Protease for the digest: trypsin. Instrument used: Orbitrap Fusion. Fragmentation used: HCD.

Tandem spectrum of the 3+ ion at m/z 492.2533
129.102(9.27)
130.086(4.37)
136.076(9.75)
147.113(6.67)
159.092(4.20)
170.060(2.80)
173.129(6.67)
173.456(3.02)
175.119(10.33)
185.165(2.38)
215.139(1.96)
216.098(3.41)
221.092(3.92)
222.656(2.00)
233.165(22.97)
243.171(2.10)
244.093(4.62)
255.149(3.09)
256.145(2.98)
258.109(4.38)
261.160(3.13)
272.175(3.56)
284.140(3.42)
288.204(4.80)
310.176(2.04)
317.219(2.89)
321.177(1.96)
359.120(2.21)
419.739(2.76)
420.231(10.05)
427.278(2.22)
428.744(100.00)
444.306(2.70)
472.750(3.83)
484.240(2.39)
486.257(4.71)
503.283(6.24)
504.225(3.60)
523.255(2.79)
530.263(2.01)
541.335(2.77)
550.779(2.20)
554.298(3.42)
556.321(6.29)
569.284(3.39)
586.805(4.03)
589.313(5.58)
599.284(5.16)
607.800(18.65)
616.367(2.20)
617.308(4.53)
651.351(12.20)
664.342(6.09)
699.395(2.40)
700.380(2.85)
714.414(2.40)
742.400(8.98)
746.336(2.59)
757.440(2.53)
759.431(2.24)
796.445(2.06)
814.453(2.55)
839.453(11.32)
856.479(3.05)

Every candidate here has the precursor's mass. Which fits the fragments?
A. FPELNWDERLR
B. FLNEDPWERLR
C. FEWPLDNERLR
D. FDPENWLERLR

Answer B: FLNEDPWERLR. Per candidate, the matched b and y ions number 5 for A, 12 for B, 5 for C and 5 for D.

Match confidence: near certain
Fragment ions: immonium W (159.092), y1 (175.119), NE-CO internal (216.098), y3 2+ (222.656), a2 (233.165), NE internal (244.093), PW-CO internal (256.145), b2 (261.160), PW internal (284.140), y2 (288.204), NED internal (359.120), y6-H2O 2+ (419.739), y6-NH3 2+ (420.231), y3-NH3 (427.278), y6 2+ (428.744), y3 (444.306), y7 2+ (486.257), y8 2+ (550.779), y4-NH3 (556.321), PWER internal (569.284), y9-NH3 2+ (599.284), y9 2+ (607.800), y10 2+ (664.342), y5-NH3 (742.400), y5 (759.431), y6-NH3 (839.453), y6 (856.479)
Probably co-isolated: KLEIGVNTLADAVK (3+), giving y1 (147.113), y3 (317.219), y5 (503.283), b5 (541.335), y6 (616.367)